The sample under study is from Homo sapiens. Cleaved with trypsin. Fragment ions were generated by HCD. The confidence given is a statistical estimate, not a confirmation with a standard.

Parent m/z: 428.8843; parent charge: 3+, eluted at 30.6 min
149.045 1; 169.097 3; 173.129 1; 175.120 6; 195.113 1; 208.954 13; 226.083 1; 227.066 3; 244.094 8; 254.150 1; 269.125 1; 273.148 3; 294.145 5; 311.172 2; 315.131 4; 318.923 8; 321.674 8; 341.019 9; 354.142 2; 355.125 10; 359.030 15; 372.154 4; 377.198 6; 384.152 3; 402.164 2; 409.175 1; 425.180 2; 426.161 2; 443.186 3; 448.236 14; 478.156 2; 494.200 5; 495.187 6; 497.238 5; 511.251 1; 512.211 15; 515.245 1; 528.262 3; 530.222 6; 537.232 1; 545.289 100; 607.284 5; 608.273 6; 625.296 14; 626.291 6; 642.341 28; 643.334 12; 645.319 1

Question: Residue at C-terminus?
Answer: Arginine, symbol R.

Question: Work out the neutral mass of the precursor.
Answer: 1283.631 Da, which is the difference m/z − 1.00728 multiplied by 3.

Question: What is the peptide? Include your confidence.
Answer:
#1 QDQASLPPAMAR 99%

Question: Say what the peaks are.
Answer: 175.120 y1; 377.198 y3; 448.236 y4; 545.289 y5; 273.148 y5^2+; 642.341 y6; 321.674 y6^2+; 244.094 b2; 372.154 b3; 443.186 b4; 530.222 b5; 528.262 y5-17; 226.083 b2-18; 227.066 b2-17; 354.142 b3-18; 355.125 b3-17; 425.180 b4-18; 426.161 b4-17; 512.211 b5-18; 625.296 b6-18; 169.097 int(PA); 195.113 int(PP); 315.131 int(DQA); 402.164 int(DQAS)

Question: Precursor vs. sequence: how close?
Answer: Error in ppm: +1.4 (calculated m/z 428.8837).

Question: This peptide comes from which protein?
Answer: Tyrosine-protein phosphatase non-receptor type 14 (PTPN14, Q15678), residues 766 to 777.

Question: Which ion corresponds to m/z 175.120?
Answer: It is y1 at m/z 175.120: the last residue (R), charge 1+.